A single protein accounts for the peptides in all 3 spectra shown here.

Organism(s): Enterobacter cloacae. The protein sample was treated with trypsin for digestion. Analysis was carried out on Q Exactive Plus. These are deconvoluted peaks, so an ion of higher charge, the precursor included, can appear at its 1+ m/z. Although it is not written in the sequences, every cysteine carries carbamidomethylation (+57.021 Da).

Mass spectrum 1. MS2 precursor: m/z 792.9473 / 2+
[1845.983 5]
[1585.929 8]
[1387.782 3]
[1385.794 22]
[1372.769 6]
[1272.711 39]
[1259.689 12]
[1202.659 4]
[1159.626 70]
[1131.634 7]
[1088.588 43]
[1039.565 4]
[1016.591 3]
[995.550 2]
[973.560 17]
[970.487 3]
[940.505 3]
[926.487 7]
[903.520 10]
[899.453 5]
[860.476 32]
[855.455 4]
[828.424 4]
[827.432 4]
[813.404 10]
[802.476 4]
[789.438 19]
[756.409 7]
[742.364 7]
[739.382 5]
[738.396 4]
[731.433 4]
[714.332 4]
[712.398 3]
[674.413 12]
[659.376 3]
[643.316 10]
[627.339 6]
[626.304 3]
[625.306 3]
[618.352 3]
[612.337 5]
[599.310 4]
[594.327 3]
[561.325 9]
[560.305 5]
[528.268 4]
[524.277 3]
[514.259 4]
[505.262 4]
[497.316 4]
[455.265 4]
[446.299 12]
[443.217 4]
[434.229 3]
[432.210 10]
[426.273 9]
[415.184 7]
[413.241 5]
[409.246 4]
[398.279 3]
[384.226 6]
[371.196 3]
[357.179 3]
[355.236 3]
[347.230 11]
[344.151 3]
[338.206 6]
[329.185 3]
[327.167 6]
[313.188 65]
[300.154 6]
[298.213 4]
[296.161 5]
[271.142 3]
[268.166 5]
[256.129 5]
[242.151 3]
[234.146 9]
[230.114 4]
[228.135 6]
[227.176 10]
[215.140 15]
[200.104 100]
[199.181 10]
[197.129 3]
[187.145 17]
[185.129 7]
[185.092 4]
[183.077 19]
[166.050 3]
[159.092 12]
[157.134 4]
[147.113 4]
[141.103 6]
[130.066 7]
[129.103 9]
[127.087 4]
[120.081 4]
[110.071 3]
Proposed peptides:
1. AQLLADLADLDVLSK - confident
What each peak is: y1-H2O+ = 129.103 | y1+ = 147.113 | internal LA-CO = 157.134 | b2-NH3+ = 183.077 | internal LA = 185.129 | internal LL-CO = 199.181 | b2+ = 200.104 | internal LL = 227.176 | y2+ = 234.146 | internal QL = 242.151 | b3-NH3+ = 296.161 | internal LLA = 298.213 | internal LAD = 300.154 | b3+ = 313.188 | y3+ = 347.230 | internal QLL = 355.236 | internal ADLA = 371.196 | a4+ = 398.279 | b4-NH3+ = 409.246 | internal LLAD = 413.241 | internal DLAD = 415.184 | b4+ = 426.273 | internal DLDV = 443.217 | y4+ = 446.299 | y5+ = 561.325 | b6-H2O+ = 594.327 | b6+ = 612.337 | y6+ = 674.413 | y7+ = 789.438 | y8+ = 860.476 | y9+ = 973.560 | y10+ = 1088.588 | y11+ = 1159.626 | y12+ = 1272.711 | y13+ = 1385.794

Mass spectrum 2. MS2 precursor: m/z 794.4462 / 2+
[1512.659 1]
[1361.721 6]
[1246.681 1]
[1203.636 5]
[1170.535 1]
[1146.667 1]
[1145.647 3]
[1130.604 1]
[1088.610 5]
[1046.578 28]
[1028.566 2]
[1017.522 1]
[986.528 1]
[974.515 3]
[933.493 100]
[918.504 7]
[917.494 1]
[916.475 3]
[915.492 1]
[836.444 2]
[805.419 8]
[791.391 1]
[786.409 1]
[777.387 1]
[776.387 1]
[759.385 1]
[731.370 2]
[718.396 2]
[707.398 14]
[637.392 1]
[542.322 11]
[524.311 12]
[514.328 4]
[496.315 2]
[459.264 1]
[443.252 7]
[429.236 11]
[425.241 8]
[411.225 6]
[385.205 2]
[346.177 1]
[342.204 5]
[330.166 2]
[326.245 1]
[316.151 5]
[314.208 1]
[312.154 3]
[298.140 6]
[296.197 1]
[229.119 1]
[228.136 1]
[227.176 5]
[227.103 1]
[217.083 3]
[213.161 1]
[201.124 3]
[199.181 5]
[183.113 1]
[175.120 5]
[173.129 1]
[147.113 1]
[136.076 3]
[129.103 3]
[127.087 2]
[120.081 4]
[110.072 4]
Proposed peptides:
1. LIDTVIPEPLGGAHR - confident
What each peak is: H immonium = 110.072 | internal TV-CO = 173.129 | y1+ = 175.120 | internal TV-H2O = 183.113 | a2+ = 199.181 | internal TV = 201.124 | internal VI = 213.161 | internal DT = 217.083 | internal PE = 227.103 | b2+ = 227.176 | internal LGG = 228.136 | internal ID = 229.119 | internal DTV-H2O = 298.140 | internal IDT-H2O = 312.154 | a3+ = 314.208 | internal DTV = 316.151 | internal IDT = 330.166 | b3+ = 342.204 | b4-H2O+ = 425.241 | internal IDTV = 429.236 | b4+ = 443.252 | a5+ = 514.328 | b5-H2O+ = 524.311 | b5+ = 542.322 | b6-H2O+ = 637.392 | y7+ = 707.398 | y8+ = 836.444 | y9-H2O+ = 915.492 | y9-NH3+ = 916.475 | y9+ = 933.493 | y10-H2O+ = 1028.566 | y10+ = 1046.578 | y11+ = 1145.647 | y13+ = 1361.721

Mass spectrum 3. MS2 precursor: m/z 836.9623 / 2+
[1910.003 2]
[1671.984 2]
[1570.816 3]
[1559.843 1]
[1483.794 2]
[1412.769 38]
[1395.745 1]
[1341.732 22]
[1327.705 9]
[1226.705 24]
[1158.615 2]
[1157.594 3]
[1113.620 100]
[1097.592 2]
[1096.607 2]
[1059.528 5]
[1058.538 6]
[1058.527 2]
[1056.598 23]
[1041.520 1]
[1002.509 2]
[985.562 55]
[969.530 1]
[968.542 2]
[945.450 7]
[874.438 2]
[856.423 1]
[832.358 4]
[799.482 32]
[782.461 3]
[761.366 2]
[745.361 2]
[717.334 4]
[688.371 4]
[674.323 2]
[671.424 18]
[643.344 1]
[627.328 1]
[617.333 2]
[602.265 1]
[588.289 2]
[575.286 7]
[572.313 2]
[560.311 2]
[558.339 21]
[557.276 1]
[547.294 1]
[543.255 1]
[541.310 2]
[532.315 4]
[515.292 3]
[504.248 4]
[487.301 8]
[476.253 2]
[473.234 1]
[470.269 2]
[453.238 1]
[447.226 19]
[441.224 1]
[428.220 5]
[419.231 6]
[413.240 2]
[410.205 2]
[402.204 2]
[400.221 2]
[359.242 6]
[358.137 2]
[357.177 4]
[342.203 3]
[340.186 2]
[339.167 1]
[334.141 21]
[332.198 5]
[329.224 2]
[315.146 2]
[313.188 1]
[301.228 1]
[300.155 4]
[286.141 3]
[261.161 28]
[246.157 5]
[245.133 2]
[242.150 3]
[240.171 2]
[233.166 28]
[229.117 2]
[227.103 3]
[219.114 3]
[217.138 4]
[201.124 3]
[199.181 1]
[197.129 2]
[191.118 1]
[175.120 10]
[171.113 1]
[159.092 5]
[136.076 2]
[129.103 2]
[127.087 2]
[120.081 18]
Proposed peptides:
1. IFADLGAWQIAQLAR - confident
What each peak is: F immonium = 120.081 | W immonium = 159.092 | internal LG = 171.113 | y1+ = 175.120 | internal FA-CO = 191.118 | internal FA = 219.114 | a2+ = 233.166 | internal QI = 242.150 | y2+ = 246.157 | b2+ = 261.161 | internal DLG = 286.141 | internal ADL = 300.155 | internal QIA = 313.188 | internal WQ = 315.146 | b3+ = 332.198 | internal FAD = 334.141 | internal ADLG = 357.177 | y3+ = 359.242 | a4+ = 419.231 | b4+ = 447.226 | y4+ = 487.301 | a5+ = 532.315 | y5-NH3+ = 541.310 | y5+ = 558.339 | b5+ = 560.311 | b6+ = 617.333 | y6+ = 671.424 | b7+ = 688.371 | y7-NH3+ = 782.461 | y7+ = 799.482 | y8-NH3+ = 968.542 | y8+ = 985.562 | b9+ = 1002.509 | y9+ = 1056.598 | b10-H2O+ = 1097.592 | y10+ = 1113.620 | y11+ = 1226.705 | y12+ = 1341.732 | y13-NH3+ = 1395.745 | y13+ = 1412.769 | y14+ = 1559.843

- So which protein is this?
  Acetyl-coenzyme A carboxylase carboxyl transferase subunit alpha (accA, A0A3R8ZY51).

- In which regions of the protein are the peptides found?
  IFADLGAWQIAQLAR (54-68), LIDTVIPEPLGGAHR (263-277), AQLLADLADLDVLSK (288-302).

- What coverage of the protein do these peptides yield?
  Of the 319 residues in the protein, the peptides cover 45, or 14%.